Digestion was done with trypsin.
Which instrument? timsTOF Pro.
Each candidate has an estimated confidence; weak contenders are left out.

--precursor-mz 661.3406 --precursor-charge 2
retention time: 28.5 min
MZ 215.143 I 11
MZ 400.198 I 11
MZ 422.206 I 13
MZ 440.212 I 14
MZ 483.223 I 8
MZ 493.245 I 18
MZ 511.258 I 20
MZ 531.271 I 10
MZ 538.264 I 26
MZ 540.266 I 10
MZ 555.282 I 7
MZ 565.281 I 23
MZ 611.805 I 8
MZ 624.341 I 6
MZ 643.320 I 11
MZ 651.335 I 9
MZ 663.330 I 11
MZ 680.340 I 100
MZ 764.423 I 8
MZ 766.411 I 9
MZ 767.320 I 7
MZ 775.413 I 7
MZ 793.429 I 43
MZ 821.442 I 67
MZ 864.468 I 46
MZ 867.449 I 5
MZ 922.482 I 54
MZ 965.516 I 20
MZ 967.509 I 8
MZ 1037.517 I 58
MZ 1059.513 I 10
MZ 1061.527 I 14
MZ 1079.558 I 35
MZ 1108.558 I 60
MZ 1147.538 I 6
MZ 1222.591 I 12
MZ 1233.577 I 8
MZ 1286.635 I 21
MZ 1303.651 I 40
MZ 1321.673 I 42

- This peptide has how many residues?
  It contains 12 residues.

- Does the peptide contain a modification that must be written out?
  None.

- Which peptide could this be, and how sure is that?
  1) VNADTGLIDFEK: 99%

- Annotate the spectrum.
  b5-18 (483.223), y11^2 (611.805), y5 (651.335), y6 (764.423), b8-18 (766.411), y7 (821.442), y8 (922.482), y9 (1037.517), y10 (1108.558), y11 (1222.591), precursor (1321.673)